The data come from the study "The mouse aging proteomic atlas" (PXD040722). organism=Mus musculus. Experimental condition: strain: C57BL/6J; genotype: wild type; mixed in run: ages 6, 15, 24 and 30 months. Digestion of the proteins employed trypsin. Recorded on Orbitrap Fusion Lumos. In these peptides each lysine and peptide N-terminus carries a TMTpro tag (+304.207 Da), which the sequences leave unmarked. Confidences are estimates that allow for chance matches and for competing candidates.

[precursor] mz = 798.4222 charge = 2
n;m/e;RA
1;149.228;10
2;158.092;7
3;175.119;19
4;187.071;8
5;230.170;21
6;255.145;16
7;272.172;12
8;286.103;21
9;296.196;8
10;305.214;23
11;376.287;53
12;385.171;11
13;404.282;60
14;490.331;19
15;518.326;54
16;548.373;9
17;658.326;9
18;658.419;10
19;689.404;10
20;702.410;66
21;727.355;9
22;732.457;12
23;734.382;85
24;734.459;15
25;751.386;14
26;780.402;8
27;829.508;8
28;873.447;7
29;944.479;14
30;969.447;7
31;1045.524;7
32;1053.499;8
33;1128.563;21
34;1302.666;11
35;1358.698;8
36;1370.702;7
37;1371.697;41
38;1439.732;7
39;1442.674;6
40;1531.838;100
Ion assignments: 158.09 y1-NH3; 175.12 y1; 255.15 y2-NH3; 272.17 y2; 305.21 whole tag; 376.29 a1; 404.28 b1; 873.45 y9; 944.48 y10; 1045.52 y11; 1128.56 b9
Top candidate: VM[Oxidation]TASGSSSPVPR - near certain
Modifications: oxidation on M2
Protein's organism: Mus musculus
Precursor neutral mass: 1594.830 Da
Order taken from the database: S5-S9, P10-V11